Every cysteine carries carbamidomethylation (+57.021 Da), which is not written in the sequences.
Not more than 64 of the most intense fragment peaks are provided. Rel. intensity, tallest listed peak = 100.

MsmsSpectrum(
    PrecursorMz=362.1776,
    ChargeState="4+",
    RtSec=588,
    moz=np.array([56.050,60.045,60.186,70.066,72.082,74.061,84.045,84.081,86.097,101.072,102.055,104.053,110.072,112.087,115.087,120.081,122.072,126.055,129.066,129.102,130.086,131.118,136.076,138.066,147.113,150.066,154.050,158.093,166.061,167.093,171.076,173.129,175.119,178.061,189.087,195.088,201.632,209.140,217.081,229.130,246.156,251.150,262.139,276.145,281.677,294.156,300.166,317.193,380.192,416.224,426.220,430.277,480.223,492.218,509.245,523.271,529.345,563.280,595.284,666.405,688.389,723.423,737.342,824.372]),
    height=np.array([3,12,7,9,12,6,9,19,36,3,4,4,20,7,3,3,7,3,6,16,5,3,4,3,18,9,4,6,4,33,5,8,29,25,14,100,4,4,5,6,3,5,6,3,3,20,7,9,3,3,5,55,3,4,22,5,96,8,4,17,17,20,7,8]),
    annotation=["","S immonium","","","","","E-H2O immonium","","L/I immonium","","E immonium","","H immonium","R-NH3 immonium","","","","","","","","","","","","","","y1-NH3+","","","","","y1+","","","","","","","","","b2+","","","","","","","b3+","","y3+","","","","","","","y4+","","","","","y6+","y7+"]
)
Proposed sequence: LHEELSSSHHNR [99%]
Error: +0.4 ppm
Share of listed intensity explained: 20%
Measured neutral mass: 1444.681 Da
Residues the ladder does not order: L1-H2, E4-L5, H10-N11

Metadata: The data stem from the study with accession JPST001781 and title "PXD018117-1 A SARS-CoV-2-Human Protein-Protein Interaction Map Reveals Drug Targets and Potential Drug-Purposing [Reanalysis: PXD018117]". Enzyme: trypsin. The data come from Q Exactive Plus.